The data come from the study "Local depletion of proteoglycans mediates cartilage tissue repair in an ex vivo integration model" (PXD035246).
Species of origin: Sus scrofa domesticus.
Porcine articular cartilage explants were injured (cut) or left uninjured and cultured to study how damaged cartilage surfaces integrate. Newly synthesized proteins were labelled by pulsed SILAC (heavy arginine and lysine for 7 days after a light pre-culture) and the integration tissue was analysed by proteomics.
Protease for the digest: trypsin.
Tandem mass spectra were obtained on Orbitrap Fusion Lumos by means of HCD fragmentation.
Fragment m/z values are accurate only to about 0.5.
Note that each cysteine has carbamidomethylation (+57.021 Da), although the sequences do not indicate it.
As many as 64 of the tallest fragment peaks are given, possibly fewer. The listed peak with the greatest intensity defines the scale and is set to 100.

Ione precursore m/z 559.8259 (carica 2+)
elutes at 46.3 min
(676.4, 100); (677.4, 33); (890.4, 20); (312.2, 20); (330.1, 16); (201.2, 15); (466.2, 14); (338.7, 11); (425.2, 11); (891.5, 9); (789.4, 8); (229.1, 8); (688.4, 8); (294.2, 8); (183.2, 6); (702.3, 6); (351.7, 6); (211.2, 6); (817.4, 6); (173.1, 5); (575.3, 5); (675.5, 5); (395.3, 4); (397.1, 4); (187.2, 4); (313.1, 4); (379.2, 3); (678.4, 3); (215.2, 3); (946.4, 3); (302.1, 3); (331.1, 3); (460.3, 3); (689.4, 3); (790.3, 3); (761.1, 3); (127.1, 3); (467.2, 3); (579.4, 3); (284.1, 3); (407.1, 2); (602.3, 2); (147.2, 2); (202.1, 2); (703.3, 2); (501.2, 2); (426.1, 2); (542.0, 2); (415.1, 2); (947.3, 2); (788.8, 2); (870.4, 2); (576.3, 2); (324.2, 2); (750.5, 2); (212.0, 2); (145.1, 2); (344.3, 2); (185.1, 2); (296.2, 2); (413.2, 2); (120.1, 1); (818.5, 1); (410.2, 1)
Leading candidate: EVTLPLPSPR(+10)
Match probability: 99%
Modified residues: a heavy SILAC label on R10
Matched intensity: 68%
Bonds covered: 5 of 9
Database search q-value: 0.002
Observed mass: 1117.637 Da
Order taken from the database: E1-V2, P7-R10
Explained peaks:
(676.4, 100) = y(6); (677.4, 33) = y(6) 13C; (890.4, 20) = y(8); (312.2, 20) = b(3)-H2O; (330.1, 16) = b(3); (201.2, 15) = a(2); (466.2, 14) = y(4); (338.7, 11) = y(6) 2+; (425.2, 11) = b(4)-H2O; (891.5, 9) = y(8) 13C; (789.4, 8) = y(7); (229.1, 8) = b(2); (688.4, 8) = none; (294.2, 8) = none; (183.2, 6) = none; (702.3, 6) = none; (351.7, 6) = none; (211.2, 6) = b(2)-H2O; (817.4, 6) = none; (173.1, 5) = none; (575.3, 5) = none; (675.5, 5) = none; (395.3, 4) = y(7) 2+; (397.1, 4) = none; (187.2, 4) = none; (313.1, 4) = none; (379.2, 3) = none; (678.4, 3) = none; (215.2, 3) = none; (946.4, 3) = none; (302.1, 3) = a(3); (331.1, 3) = none; (460.3, 3) = none; (689.4, 3) = none; (790.3, 3) = y(7) 13C; (761.1, 3) = none; (127.1, 3) = none; (467.2, 3) = y(4) 13C; (579.4, 3) = y(5); (284.1, 3) = none; (407.1, 2) = none; (602.3, 2) = none; (147.2, 2) = none; (202.1, 2) = none; (703.3, 2) = none; (501.2, 2) = none; (426.1, 2) = b(4)-H2O 13C; (542.0, 2) = none; (415.1, 2) = none; (947.3, 2) = none; (788.8, 2) = none; (870.4, 2) = none; (576.3, 2) = none; (324.2, 2) = none; (750.5, 2) = none; (212.0, 2) = none; (145.1, 2) = none; (344.3, 2) = none; (185.1, 2) = none; (296.2, 2) = none; (413.2, 2) = none; (120.1, 1) = none; (818.5, 1) = none; (410.2, 1) = none